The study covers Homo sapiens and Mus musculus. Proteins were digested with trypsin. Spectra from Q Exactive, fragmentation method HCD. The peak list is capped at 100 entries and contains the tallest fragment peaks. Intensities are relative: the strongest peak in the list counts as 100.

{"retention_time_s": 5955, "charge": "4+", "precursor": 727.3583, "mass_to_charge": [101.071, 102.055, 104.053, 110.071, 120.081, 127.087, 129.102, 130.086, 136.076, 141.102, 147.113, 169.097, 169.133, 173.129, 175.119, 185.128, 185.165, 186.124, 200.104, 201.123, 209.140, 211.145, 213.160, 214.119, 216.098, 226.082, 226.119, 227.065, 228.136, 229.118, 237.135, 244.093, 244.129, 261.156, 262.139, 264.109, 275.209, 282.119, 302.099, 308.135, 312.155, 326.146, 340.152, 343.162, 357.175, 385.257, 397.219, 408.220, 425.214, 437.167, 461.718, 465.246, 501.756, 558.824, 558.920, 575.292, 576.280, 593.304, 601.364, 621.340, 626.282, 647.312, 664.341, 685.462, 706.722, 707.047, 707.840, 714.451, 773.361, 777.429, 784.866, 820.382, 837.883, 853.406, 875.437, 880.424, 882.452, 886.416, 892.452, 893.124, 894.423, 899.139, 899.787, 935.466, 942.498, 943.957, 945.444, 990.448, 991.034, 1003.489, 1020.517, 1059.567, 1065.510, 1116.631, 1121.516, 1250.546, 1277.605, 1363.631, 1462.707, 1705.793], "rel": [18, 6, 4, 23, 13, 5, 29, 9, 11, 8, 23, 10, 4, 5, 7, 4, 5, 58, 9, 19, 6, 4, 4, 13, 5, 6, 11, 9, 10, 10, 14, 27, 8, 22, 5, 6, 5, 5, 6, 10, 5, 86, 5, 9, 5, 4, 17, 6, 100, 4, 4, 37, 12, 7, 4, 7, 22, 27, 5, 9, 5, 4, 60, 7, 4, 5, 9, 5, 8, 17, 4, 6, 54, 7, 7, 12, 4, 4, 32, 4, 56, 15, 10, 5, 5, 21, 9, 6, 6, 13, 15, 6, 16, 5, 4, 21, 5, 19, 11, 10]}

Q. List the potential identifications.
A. STHVPVGEDQVQHMELVQDLAQGFNK
Confidence: 99%

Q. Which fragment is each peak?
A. 425.21 -> b_4 | 326.15 -> b_3 | 664.34 -> y_6 | 894.42 -> b_16^2 | 837.88 -> b_15^2 | 465.25 -> y_4 | 892.45 -> y_8 | 129.10 -> y_1-18 | 244.09 -> internal-DQ | 593.30 -> y_5 | 110.07 -> immonium H | 147.11 -> y_1 | 261.16 -> y_2 | 576.28 -> y_5-17 | 943.96 -> b_17^2 | 201.12 -> internal-DL-28 | 101.07 -> immonium Q | 777.43 -> y_7 | 397.22 -> a_4 | 1065.51 -> b_19^2 | 1020.52 -> y_9 | 237.14 -> internal-HV | 120.08 -> immonium F | 1003.49 -> y_9-17 | 501.76 -> y_9-18^2 | 229.12 -> internal-DL | 228.14 -> internal-QV | 308.14 -> b_3-18 | 707.84 -> b_13^2 | 343.16 -> internal-DQV | 200.10 -> internal-AQ | 130.09 -> y_1-17 | 621.34 -> b_6 | 244.13 -> y_2-17 | 773.36 -> b_14^2 | 102.06 -> immonium E | 302.10 -> internal-GED | 209.14 -> internal-HV-28 | 216.10 -> internal-DQ-28 | 1277.61 -> b_12 | 626.28 -> internal-PVGEDQ | 185.17 -> internal-LV-28 | 357.18 -> internal-QDL | 185.13 -> internal-LA | 104.05 -> immonium M | 461.72 -> b_9^2 | 558.92 -> b_15^3 | 647.31 -> y_6-17 | 213.16 -> internal-LV

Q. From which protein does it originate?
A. Tryptophan--tRNA ligase, mitochondrial (WARS2, Q9UGM6, Homo sapiens), residues 173 to 198.